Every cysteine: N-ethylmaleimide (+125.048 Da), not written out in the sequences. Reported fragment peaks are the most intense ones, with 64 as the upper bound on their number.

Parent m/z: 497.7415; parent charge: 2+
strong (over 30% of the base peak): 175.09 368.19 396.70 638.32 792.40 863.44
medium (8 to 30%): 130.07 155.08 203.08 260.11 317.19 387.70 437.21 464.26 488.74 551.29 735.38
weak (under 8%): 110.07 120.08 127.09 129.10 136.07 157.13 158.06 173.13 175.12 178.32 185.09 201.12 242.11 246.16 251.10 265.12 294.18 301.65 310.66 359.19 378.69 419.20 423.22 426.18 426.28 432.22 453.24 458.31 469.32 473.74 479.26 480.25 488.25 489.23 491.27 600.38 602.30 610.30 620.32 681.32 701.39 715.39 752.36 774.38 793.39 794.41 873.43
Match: MAGPSSFAAR [high]
Elemental formula: C42H67N13O13S; Calculated mass: 993.4702 Da; Mass error: -1.8 ppm; Share of listed intensity explained: 81%; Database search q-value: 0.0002; Precursor neutral mass: 993.468 Da; Order not fixed by the main ion series: none
Annotated peaks: y1+ 175.12, y2+ 246.16, y3+ 317.19, y4+ 464.26, y5+ 551.29, y6+ 638.32, y7+ 735.38, y7++ 368.19, y8+ 792.40, y8++ 396.70, y9+ 863.44, y9++ 432.22, b2+ 203.08, b3+ 260.11, y6-H2O+ 620.32, y6-H2O++ 310.66, y7-H2O++ 359.19, y8-H2O+ 774.38, y8-H2O++ 387.70, y9-H2O++ 423.22, b5-H2O+ 426.18, a2+ 175.09, precursor-H2O++ 488.74, precursor-NH3++ 489.23, int GP-CO 127.09, int GP 155.08, int PS 185.09, int GPS 242.11, F immonium 120.08

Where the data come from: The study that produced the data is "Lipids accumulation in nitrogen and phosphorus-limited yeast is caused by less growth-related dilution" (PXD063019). The study's record names Yarrowia lipolytica and Rhodotorula toruloides. The sample: strain: IFO0880; material: cells; method: label-free data-dependent acquisition, Orbitrap Fusion Lumos. Digestion: trypsin. The method of fragmentation was HCD.